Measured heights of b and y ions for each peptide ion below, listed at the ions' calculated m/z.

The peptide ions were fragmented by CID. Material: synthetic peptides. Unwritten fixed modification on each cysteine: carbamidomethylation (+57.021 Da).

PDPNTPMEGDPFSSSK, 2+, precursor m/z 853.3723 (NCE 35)
310.1397 | 1 (b3)
321.1768 | 1 (y3)
408.2089 | 1 (y4)
412.6929 | 1 (y8^2)
424.1827 | 2 (b4)
525.2303 | 8 (b5)
555.2773 | 1 (y5)
591.2608 | 3 (y11^2)
622.2831 | 1 (b6)
641.7846 | 2 (y12^2)
652.3301 | 35 (y6)
698.8061 | 1 (y13^2)
747.3325 | 100 (y14^2)
753.3236 | 2 (b7)
767.3570 | 2 (y7)
804.8459 | 4 (y15^2)
824.3785 | 11 (y8)
882.3662 | 3 (b8)
939.3876 | 1 (b9)
953.4211 | 3 (y9)
1054.4146 | 20 (b10)
1084.4615 | 2 (y10)
1151.4674 | 1 (b11)
1181.5143 | 44 (y11)
1282.5620 | 6 (y12)
1298.5358 | 1 (b12)
1385.5677 | 1 (b13)
1396.6050 | 1 (y13)
1472.5999 | 1 (b14)
1493.6577 | 2 (y14)
1559.6318 | 1 (b15)
1608.6846 | 1 (y15)

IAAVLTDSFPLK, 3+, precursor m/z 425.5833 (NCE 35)
147.1128 | 12 (y1)
179.1284 | 2 (y3^2)
185.1284 | 67 (b2)
252.6627 | 4 (y4^2)
256.1656 | 13 (b3)
260.1969 | 6 (y2)
296.1787 | 9 (y5^2)
353.6921 | 9 (y6^2)
355.2340 | 77 (b4)
357.2496 | 38 (y3)
404.2160 | 29 (y7^2)
460.7580 | 12 (y8^2)
468.3181 | 100 (b5)
504.3181 | 8 (y4)
510.2922 | 6 (y9^2)
545.8108 | 62 (y10^2)
569.3657 | 9 (b6)
581.3293 | 11 (y11^2)
591.3501 | 8 (y5)
684.3926 | 3 (b7)
706.3770 | 29 (y6)
771.4247 | 3 (b8)
807.4247 | 6 (y7)
918.4931 | 2 (b9)
920.5088 | 2 (y8)
1015.5459 | 1 (b10)

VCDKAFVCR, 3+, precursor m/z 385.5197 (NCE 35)
175.1190 | 1 (y1)
217.6126 | 2 (y3^2)
252.1178 | 1 (b4^2)
260.1064 | 6 (b2)
287.6363 | 1 (b5^2)
291.1469 | 2 (y4^2)
326.6654 | 1 (y5^2)
335.1496 | 8 (y2)
361.1705 | 3 (b6^2)
375.1333 | 2 (b3)
390.7129 | 2 (y6^2)
410.7047 | 1 (b7^2)
434.2180 | 11 (y3)
448.2263 | 48 (y7^2)
503.2282 | 8 (b4)
528.2417 | 100 (y8^2)
574.2654 | 2 (b5)
581.2864 | 5 (y4)
652.3235 | 3 (y5)
721.3338 | 1 (b6)
780.4185 | 1 (y6)
820.4022 | 1 (b7)

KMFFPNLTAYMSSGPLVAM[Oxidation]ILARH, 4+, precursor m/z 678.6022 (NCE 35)
204.1092 | 1 (b3^2)
260.1427 | 1 (b2)
276.4901 | 1 (y7^3)
305.1952 | 1 (y5^2)
309.5128 | 1 (y8^3)
312.1779 | 1 (y2)
326.1698 | 1 (b5^2)
347.2076 | 1 (y9^3)
379.5585 | 1 (y10^3)
383.1913 | 3 (b6^2)
383.2150 | 3 (y3)
398.5656 | 1 (y11^3)
407.2112 | 3 (b3)
414.2314 | 1 (y7^2)
427.5763 | 2 (y12^3)
439.7333 | 4 (b7^2)
456.5870 | 1 (y13^3)
463.7657 | 1 (y8^2)
490.2571 | 11 (b8^2)
496.2990 | 3 (y4)
500.2672 | 7 (y14^3)
520.3077 | 1 (y9^2)
525.7757 | 18 (b9^2)
554.2795 | 42 (b4)
554.6216 | 42 (y15^3)
568.8340 | 7 (y10^2)
578.3006 | 7 (y16^3)
597.3448 | 50 (y11^2)
607.3074 | 18 (b10^2)
609.3831 | 2 (y5)
611.9832 | 11 (y17^3)
640.8608 | 37 (y12^2)
649.6779 | 2 (y18^3)
651.3323 | 7 (b5)
684.3768 | 23 (y13^2)
716.3436 | 13 (b12^2)
749.8971 | 75 (y14^2)
756.4185 | 2 (y6)
759.8596 | 19 (b13^2)
765.3752 | 8 (b6)
769.0659 | 3 (y21^3)
788.3704 | 3 (b14^2)
818.0887 | 2 (y22^3)
827.4556 | 5 (y7)
831.4287 | 100 (y15^2)
852.7773 | 2 (b23^3)
861.7689 | 4 (y23^3)
866.9473 | 44 (y16^2)
878.4593 | 9 (b7)
893.4388 | 1 (b16^2)
917.4711 | 16 (y17^2)
926.5240 | 2 (y8)
974.0132 | 1 (y18^2)
978.4915 | 1 (b18^2)
979.5070 | 5 (b8)
1039.6082 | 1 (y9)
1050.5441 | 9 (b9)
1079.5610 | 1 (y20^2)
1108.5513 | 1 (b20^2)
1136.6609 | 1 (y10)
1153.0952 | 1 (y21^2)
1193.6824 | 1 (y11)
1200.6118 | 1 (b22^2)
1213.6074 | 4 (b10)
1226.6294 | 1 (y22^2)
1280.7144 | 1 (y12)
1344.6479 | 1 (b11)
1367.7463 | 1 (y13)

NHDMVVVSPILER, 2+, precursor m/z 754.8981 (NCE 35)
252.1091 | 13 (b2)
304.1616 | 2 (y2)
367.1360 | 13 (b3)
398.1945 | 1 (b7^2)
407.2451 | 1 (y7^2)
417.2456 | 3 (y3)
490.2369 | 1 (b9^2)
498.1765 | 22 (b4)
506.3135 | 1 (y9^2)
530.3297 | 1 (y4)
571.8337 | 1 (y10^2)
597.2449 | 51 (b5)
603.3210 | 1 (b11^2)
627.3824 | 31 (y5)
629.3472 | 1 (y11^2)
696.3134 | 46 (b6)
697.8766 | 14 (y12^2)
714.4145 | 77 (y6)
795.3818 | 42 (b7)
813.4828 | 74 (y7)
882.4138 | 18 (b8)
912.5513 | 100 (y8)
979.4666 | 1 (b9)
1011.6197 | 46 (y9)
1092.5507 | 4 (b10)
1142.6602 | 31 (y10)
1205.6348 | 2 (b11)
1257.6871 | 47 (y11)
1334.6772 | 3 (b12)
1394.7461 | 1 (y12)